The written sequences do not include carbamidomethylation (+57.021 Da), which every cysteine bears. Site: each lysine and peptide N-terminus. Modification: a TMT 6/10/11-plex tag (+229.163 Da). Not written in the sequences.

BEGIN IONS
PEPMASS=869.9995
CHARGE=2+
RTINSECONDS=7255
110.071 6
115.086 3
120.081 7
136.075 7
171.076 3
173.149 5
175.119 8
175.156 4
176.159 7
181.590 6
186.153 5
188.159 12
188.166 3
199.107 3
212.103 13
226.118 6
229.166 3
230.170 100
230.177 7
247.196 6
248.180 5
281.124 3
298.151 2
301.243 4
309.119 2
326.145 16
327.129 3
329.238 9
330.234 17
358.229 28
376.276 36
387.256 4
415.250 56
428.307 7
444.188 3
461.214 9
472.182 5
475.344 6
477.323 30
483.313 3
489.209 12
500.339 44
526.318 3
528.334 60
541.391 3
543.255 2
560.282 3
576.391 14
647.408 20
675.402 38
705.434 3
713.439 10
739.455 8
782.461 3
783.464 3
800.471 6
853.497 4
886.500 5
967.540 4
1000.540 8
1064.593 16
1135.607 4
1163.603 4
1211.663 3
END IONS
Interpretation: QGLFPNNYVTK
How sure: 0.99
PTMs: only the fixed ones; Molecular formula: C75[13C]8H129N17[15N]2O21; Theoretical neutral mass: 1737.9820 Da; Error: +1.4 ppm; Cleavages seen: 10 of 10; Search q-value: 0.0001; Protein: Myosin IE (MYO1E, A0A0B8RSK1); Organism: Sus scrofa; Observed mass: 1737.984 Da
Interpreted peaks:
230.170 intact tag
528.334 b3
415.250 b2
500.339 a3
675.402 b4
376.276 y1
477.323 y2
358.229 b1
647.408 a4
330.234 a1
1064.593 y7
326.145 int(PNN)
576.391 y3
212.103 int(PN)
489.209 int(PNNY)
1000.540 b7
739.455 y4
136.075 imm Y
120.081 imm F
886.500 b6
853.497 y5
1135.607 a8
387.256 a2
1163.603 b8
967.540 y6
1211.663 y8
Probably mixed in: VVLGDSVSTGTADPQSGVTEVK (3+, m/z 868.81): b2 428.307, y2 475.344, b3 541.391, y4 705.434, b5 713.439, b6 800.471

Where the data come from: In terms of species, the sample is from Sus scrofa domesticus. Lung proteins extracted by boiling in SDS/NP-40 lysis buffer, BCA and in-gel quantitation, TMT 11-plex labelling, peptide fractionation, Orbitrap LC-MS with MS2, SPS-MS3 or RTS-MS3 acquisition. The sample: material: lung tissue; tmt mix: control and hydrogen sulfide inhalation lung samples; fraction: fraction 4. The peptides result from digestion with trypsin. Instrument and fragmentation method: Orbitrap Fusion Lumos, HCD.